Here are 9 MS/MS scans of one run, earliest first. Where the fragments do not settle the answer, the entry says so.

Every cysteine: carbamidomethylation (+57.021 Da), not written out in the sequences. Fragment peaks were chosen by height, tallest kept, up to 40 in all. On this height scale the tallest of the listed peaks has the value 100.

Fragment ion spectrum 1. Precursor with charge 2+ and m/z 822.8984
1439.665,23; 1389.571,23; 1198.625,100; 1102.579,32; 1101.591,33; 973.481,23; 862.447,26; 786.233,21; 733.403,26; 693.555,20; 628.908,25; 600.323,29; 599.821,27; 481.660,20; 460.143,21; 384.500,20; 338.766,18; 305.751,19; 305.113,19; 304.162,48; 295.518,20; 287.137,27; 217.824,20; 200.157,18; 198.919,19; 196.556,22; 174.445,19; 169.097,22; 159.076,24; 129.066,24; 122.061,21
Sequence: SAQCPPAAEGTSLVEK, good
Peaks accounted for: y7 733.403, y8 +E 862.447, y11 +PAA 1101.591, y12 +P 1198.625, y12(2+) 599.821, b2 +SA 159.076, b3 +Q 287.137, y12(2+) M+1 600.323

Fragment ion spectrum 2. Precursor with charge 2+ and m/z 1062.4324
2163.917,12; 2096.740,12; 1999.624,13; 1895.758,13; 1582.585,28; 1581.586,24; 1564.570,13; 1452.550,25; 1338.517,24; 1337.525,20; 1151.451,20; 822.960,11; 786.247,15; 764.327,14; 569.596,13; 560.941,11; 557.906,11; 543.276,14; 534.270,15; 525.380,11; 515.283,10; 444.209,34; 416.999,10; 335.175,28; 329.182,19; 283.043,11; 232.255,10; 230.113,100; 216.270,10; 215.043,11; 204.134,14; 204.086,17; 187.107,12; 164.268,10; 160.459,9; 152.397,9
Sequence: TQVDVENGEEEEDDAQMGK at M+1, good
Peaks accounted for: y2 +GK 204.134, y3 +M 335.175, y5 +AQ 534.270, y7 +DD 764.327, y10 +EEE 1151.451, y12 +GE 1337.525, b2 +TQ 230.113, b3 +V 329.182, b4 +D 444.209, b5 +V 543.276, y2-17 187.107, a5 515.283, y12 M+1 1338.517

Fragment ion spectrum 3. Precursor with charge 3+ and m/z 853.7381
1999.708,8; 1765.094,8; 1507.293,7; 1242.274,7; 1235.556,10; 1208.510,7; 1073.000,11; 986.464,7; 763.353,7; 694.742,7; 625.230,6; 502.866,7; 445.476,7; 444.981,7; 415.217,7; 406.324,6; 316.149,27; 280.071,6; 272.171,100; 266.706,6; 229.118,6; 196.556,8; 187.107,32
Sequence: SVEVSSTGEPITHTGQVYDANDPR, tentative
Peaks accounted for: y2 +PR 272.171, y11 1235.556, y20(2+) 1073.000, b2 +SV 187.107, b3 +E 316.149, b4 +V 415.217, int(VE) 229.118

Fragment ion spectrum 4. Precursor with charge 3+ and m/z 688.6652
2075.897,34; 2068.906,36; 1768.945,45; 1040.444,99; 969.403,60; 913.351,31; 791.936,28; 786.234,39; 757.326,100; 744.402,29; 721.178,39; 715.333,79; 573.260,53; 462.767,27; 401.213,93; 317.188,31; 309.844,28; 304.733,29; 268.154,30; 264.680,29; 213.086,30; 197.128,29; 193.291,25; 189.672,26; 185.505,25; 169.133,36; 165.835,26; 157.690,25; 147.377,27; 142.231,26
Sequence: RGMEPADPDAPVLAAGDPER, good
Peaks accounted for: y3 +PER 401.213, y5 +GD 573.260, y7 +AA 715.333, b7 757.326, b9 +PD 969.403, b10 +A 1040.444

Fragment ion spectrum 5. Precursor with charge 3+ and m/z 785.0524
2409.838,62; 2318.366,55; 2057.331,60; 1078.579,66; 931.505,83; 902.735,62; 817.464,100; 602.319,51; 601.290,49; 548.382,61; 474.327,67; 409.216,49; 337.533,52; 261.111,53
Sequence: AISHPYYNSQNFNN(+0.98)DITLLK, fair
Peaks accounted for: y4 474.327, y7 +N(+0.98)DI 817.464, y8 +N 931.505, y9 +F 1078.579, b4 409.216

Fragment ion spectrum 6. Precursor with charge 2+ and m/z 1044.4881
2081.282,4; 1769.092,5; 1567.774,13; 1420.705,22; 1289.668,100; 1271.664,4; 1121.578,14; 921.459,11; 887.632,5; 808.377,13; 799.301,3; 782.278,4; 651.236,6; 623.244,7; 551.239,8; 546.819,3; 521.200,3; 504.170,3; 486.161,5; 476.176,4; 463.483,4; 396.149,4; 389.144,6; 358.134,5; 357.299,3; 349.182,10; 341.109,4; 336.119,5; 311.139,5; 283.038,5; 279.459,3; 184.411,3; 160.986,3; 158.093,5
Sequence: NAN(+0.98)GYFMPATVISGISDSSR, good
Peaks accounted for: y3 +SSR 349.182, y5 +SD 551.239, y8 +SGI 808.377, y9 +I 921.459, y11 +TV 1121.578, y13 +PA 1289.668, y14 +M 1420.705, y15 +F 1567.774, b4 358.134, b5 +Y 521.200, b7 +FM 799.301, y13-18 1271.664, b4-17 341.109, b5-17 504.170, b6-17 651.236, b7-17 782.278, a2 158.093, int(YF) 311.139, int(N(+0.98)GY) 336.119

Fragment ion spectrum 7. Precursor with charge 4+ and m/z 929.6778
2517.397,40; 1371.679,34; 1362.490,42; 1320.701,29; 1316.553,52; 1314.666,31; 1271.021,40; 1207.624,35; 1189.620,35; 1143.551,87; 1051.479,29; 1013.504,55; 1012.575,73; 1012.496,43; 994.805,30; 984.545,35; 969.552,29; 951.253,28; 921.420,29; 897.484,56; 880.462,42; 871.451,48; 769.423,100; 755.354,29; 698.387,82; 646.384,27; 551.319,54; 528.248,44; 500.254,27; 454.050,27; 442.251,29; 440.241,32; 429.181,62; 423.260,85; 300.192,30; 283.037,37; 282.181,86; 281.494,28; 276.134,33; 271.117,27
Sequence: VSLSEQNLVDCSRPEGNEGCNGGLMDQAFQYIK, good
Peaks accounted for: y3 +YIK 423.260, y4 +Q 551.319, y5 +F 698.387, y6 +A 769.423, y7 +Q 897.484, y9 +MD 1143.551, b3 +VSL 300.192, b8 871.451, y7-17 880.462, b3-18 282.181, int(FQ) 276.134

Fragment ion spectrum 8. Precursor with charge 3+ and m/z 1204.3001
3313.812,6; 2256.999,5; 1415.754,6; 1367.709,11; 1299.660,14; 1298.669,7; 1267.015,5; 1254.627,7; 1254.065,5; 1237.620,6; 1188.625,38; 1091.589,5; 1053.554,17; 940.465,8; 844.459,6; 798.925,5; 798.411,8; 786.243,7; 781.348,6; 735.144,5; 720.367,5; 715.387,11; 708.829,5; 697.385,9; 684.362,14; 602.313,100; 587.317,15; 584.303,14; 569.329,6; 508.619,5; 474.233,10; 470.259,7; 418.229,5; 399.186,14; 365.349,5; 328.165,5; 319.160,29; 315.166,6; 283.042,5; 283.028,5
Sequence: VLEQVQDQLSNLLDVALTESVQPFTQIPSVN(+0.98)GK, good
Peaks accounted for: y3 +N(+0.98)GK 319.160, y4 +V 418.229, y6 +PS 602.313, y7 +I 715.387, y11 1188.625, y13 +VQ 1415.754, b4 470.259, b5 +V 569.329, b6 +Q 697.385, b8 +DQ 940.465, b9 +L 1053.554, b11 +SN 1254.627, b12 +L 1367.709, y6-18 584.303, y12-18 1298.669, y12-17 1299.660, int(LSN) 315.166, int(PSVN(+0.98)) 399.186, int(QPFT) 474.233, int(PFTQI) 587.317

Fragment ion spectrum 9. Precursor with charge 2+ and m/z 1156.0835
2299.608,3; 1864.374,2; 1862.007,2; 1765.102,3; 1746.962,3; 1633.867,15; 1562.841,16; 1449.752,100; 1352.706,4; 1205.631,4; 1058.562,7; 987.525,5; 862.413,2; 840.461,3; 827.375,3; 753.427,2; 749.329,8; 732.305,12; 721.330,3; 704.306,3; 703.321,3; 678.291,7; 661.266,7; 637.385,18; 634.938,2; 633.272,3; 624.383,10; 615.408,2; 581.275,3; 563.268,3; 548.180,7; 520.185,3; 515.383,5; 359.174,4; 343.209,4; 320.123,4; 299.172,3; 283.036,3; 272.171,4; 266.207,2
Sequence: N(+0.98)GFMNLALPFFAFSEPIAAPR, good
Peaks accounted for: y2 +PR 272.171, y3 +A 343.209, y6 +PIA 624.383, y7 +E 753.427, y8 +S 840.461, y9 +F 987.525, y10 +A 1058.562, y11 +F 1205.631, y12 +F 1352.706, y13 +P 1449.752, y14 +L 1562.841, y15 +A 1633.867, y16 +L 1746.962, b3 +N(+0.98)GF 320.123, b6 +MNL 678.291, b7 +A 749.329, b8 +L 862.413, b5-17 548.180, b6-17 661.266, b7-17 732.305, a7 721.330, int(NLA) 299.172, int(MNL) 359.174

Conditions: Source organism: Sparus aurata. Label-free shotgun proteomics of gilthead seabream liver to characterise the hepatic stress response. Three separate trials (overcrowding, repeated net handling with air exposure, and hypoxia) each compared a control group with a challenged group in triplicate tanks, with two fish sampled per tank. Conditions of this sample: material: liver; trial: overcrowding; time: 54 days. Protease: trypsin. MS instrument: Q Exactive.